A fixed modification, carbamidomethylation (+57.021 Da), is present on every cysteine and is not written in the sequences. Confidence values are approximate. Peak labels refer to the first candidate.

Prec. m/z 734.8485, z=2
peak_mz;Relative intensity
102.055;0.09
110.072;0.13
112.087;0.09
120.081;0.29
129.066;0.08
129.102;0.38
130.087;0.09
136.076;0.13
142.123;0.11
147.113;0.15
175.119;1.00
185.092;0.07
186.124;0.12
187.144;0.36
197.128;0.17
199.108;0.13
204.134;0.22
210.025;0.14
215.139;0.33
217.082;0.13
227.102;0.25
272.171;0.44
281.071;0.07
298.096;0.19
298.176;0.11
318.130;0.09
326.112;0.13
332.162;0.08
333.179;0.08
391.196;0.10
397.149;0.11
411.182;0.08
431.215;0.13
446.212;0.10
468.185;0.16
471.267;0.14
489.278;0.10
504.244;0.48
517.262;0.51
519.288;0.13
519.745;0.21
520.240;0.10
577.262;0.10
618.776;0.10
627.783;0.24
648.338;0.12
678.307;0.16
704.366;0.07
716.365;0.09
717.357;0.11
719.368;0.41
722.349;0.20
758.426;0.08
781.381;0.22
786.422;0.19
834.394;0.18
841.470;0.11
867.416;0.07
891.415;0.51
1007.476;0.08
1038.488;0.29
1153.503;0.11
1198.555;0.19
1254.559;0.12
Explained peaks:
175.119,y1
391.196,y3
519.288,y4
719.368,y6
834.394,y7
891.415,y8
446.212,y8²⁺
1038.488,y9
519.745,y9²⁺
1153.503,y10
577.262,y10²⁺
1254.559,y11
627.783,y11²⁺
678.307,y12²⁺
215.139,b2
431.215,b4
618.776,y11-H2O²⁺
197.128,b2-H2O
298.176,b3-H2O
187.144,a2
217.082,int TD
318.130,int TTD
102.055,E immonium
112.087,R-NH3 immonium
120.081,F immonium
Possible sequences: {"LTTDFGN(+0.98)AEKTDR": "99%"}
Mods: deamidation on N7 | Chemical formula: C61H97N17O25 | Precursor error: -1.2 ppm | Protein: Transferrin receptor protein 1 (TFRC, P02786) | Position in protein: 656-668 | Neutral mass: 1467.682 Da

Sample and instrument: Material from Homo sapiens was analysed. Sample details: strain: primary erythroid progenitor (CFU-E) cells; material: whole cell lysate; clinical group: healthy donor; treatment: unstimulated, growth factor deprived; method: label-free LC-MS/MS, Q Exactive. Digested with trypsin. Fragmentation was done with HCD.